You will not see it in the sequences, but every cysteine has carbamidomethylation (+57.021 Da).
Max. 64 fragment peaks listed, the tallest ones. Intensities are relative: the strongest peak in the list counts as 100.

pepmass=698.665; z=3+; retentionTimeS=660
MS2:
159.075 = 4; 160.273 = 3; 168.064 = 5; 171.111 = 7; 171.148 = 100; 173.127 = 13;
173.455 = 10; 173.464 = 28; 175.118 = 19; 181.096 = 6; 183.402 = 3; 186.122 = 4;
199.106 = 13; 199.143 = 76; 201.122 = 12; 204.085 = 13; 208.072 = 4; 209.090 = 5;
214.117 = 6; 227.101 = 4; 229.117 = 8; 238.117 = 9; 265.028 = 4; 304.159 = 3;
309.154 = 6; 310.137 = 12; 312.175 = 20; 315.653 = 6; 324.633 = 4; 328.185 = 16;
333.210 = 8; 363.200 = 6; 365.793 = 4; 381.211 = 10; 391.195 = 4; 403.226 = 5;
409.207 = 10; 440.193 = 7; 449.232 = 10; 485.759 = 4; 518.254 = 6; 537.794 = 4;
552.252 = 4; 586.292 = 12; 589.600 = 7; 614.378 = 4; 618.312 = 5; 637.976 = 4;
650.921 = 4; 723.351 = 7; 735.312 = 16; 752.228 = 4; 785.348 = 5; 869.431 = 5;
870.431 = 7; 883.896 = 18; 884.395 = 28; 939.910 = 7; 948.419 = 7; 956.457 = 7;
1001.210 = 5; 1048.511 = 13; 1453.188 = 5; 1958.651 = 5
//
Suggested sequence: VVEPTVCCTPEVHHHHR
ID confidence: very high, 99%
Next best: none
PTMs: only the fixed ones | Calculated monoisotopic mass: 2092.9683 Da | Matched intensity: 62% | Bond coverage: 9 of 16 | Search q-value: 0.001 | Observed mass: 2092.973 Da
Peak labels:
| m/z | ion |
|---|---|
| 171.111 | internal-PT-CO |
| 171.148 | a(2) |
| 173.127 | internal-TV-CO |
| 175.118 | y(1) |
| 181.096 | internal-PT-H2O |
| 199.106 | internal-PT |
| 199.143 | b(2) |
| 201.122 | internal-TV |
| 209.090 | internal-EP-H2O |
| 227.101 | internal-EP |
| 229.117 | internal-VE |
| 312.175 | y(2) |
| 328.185 | b(3) |
| 449.232 | y(3) |
| 586.292 | y(4) |
| 589.600 | y(14)^3 |
| 723.351 | y(5) |
| 735.312 | y(11)^2 |
| 883.896 | y(14)^2 |
| 884.395 | y(14)^2 iso1 |
| 939.910 | y(15)-NH3^2 |
| 948.419 | y(15)^2 |
| 1048.511 | y(8) |

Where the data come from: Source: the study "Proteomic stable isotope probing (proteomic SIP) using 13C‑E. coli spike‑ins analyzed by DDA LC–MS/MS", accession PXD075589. Conditions of this sample: organism: mouse gut microbiome with Escherichia coli spike-in; material: feces peptides spiked with E. coli peptides; treatment: 13C-labeled E. coli peptide spike-in; dose: 50 atom% 13C. enzyme=trypsin. Spectra were recorded on Orbitrap Fusion using HCD fragmentation.